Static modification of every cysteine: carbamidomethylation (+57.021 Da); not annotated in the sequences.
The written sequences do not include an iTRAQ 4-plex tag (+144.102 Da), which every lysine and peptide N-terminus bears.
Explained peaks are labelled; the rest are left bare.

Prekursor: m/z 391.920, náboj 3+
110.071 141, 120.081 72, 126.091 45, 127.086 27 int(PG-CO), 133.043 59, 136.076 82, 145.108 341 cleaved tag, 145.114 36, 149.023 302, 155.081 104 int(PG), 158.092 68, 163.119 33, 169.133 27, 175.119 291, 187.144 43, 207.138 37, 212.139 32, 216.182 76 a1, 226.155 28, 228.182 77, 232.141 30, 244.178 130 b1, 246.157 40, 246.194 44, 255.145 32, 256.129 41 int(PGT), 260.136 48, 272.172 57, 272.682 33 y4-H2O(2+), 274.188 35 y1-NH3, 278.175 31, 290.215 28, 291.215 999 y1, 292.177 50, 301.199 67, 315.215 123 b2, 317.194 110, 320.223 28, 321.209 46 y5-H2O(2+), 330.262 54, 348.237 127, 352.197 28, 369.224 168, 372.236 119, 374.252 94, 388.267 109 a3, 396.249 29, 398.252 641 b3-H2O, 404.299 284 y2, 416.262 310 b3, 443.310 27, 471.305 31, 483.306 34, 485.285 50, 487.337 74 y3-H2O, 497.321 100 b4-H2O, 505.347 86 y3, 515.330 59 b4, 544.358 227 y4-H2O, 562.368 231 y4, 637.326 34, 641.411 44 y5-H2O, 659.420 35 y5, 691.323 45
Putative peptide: VATVPGTLK
Match probability: 99%
Elemental formula: C48[13C]6H96N12[15N]2O14 | Calculated mass: 1172.7372 Da | Intensity explained: 60% | Backbone bonds with an ion: 8 of 8 | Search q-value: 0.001 | Observed mass: 1172.738 Da

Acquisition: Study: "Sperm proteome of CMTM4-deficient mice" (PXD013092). The biological source of the sample is Mus musculus. Sample details: material: sperm; itraq mix: Cmtm4 knockout and wild type. Digested with trypsin. The instrument in this experiment was Q Exactive.